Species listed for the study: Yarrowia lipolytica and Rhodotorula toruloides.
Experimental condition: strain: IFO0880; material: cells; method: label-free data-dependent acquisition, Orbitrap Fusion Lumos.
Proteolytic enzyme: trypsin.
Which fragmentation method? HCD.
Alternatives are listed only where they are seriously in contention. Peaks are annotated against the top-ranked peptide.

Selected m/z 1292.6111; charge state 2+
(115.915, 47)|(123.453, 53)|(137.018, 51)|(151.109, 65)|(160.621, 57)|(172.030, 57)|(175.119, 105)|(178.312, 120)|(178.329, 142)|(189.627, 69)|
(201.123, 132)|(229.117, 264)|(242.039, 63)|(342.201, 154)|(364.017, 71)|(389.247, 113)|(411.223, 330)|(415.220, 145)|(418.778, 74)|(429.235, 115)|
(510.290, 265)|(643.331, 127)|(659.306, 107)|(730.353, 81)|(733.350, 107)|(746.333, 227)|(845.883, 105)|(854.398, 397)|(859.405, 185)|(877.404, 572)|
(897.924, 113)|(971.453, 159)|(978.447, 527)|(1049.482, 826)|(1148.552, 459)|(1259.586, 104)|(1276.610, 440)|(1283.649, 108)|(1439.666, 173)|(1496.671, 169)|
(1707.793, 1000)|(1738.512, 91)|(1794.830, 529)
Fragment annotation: 175.119 = y1 | 201.123 = a2 | 229.117 = b2 | 342.201 = b3 | 389.247 = y3 | 411.223 = b4-H2O | 415.220 = int(LSVD) | 429.235 = b4 | 510.290 = b5-H2O | 643.331 = b6 | 733.350 = y6 | 845.883 = y16-NH3^2 | 854.398 = y16^2 | 859.405 = b8-H2O | 877.404 = y8 | 897.924 = y17^2 | 971.453 = y18^2 | 978.447 = y9 | 1049.482 = y10 | 1148.552 = y11 | 1259.586 = y12-NH3 | 1276.610 = y12 | 1439.666 = y13 | 1496.671 = y14 | 1707.793 = b16 | 1794.830 = y17
Putative IDs:
- DILSVDFSPNGYQVATGSNDDTIR (99%)
Monoisotopic mass: 2583.2089 Da
Backbone bonds with an ion: 16 of 23
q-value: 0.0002
Measured neutral mass: 2583.208 Da
Residues whose order the peaks leave open: D1-I2, V5-D6, P9-N10, G17-S18, N19-D21, T22-I23